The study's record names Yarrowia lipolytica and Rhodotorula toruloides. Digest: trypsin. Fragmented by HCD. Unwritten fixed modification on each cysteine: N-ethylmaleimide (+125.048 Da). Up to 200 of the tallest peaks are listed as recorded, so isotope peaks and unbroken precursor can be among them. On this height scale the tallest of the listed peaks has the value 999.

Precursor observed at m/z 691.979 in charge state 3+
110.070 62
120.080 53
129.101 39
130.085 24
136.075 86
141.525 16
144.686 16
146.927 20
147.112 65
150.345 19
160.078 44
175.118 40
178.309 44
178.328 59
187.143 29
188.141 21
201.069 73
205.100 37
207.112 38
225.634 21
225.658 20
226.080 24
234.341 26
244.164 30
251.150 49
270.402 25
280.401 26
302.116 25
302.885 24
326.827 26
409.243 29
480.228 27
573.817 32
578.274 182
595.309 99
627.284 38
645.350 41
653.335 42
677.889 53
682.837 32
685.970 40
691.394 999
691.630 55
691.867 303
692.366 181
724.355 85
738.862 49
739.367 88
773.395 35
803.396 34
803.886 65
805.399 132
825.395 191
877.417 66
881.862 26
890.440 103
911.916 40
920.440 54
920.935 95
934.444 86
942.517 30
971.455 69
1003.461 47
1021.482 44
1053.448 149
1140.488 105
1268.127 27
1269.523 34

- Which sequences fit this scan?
    HLCVLNESCTEGEYVK: 99%

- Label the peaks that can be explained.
  110.070 → imm H
129.101 → y1-H2O
130.085 → y1-NH3
136.075 → imm Y
147.112 → y1
251.150 → b2
409.243 → y3
578.274 → b4
595.309 → y5
685.970 → p-H2O+++
724.355 → y6
805.399 → b6
825.395 → y7
934.444 → b7
1003.461 → b8-H2O
1021.482 → b8
1053.448 → y8
1140.488 → y9
1269.523 → y10

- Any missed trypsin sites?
  No missed cleavages.

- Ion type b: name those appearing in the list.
  b2, b4, b6, b7 and b8.

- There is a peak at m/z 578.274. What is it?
  mz=578.274; ion=b4; description=the first 4 residues (HLCV), charge 1+

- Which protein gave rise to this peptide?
  40S ribosomal protein S12 (Rt10032_c07g3032, A0A511KGH5, Rhodotorula toruloides), residues 65 to 80 (not unique: other genes encoding it, 3).